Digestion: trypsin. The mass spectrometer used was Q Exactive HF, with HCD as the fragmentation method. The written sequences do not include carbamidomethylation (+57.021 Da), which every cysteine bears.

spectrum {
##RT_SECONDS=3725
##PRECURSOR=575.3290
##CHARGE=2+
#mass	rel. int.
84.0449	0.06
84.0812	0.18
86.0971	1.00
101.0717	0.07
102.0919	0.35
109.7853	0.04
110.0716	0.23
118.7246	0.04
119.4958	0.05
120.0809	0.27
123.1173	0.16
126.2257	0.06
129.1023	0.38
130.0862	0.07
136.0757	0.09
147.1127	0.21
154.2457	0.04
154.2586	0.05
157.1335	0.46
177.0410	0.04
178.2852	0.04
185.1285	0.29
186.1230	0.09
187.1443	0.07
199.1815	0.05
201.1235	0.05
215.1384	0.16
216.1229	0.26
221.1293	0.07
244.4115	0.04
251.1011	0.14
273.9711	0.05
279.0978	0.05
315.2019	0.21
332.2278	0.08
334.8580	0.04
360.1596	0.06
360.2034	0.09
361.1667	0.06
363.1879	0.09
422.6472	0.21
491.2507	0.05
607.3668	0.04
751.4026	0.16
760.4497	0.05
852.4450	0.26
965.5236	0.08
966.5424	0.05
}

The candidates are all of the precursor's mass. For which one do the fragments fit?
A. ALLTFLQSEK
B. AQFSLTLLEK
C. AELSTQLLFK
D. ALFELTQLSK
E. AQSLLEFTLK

Answer: A
b and y ions matched to peaks: 7 for A, 1 for B, 1 for C, 3 for D and 1 for E.

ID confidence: very strong
Fragment annotation:
E-18 immonium	84.0449
K-17 immonium	84.0812
L/I immonium	86.0971
Q immonium	101.0717
F immonium	120.0809
y1-18	129.1023
y1-17	130.0862
y1	147.1127
a2	157.1335
b2	185.1285
int. LT-28	187.1443
int. LT	215.1384
y3	363.1879
y4	491.2507
y6	751.4026
y7	852.4450
y8	965.5236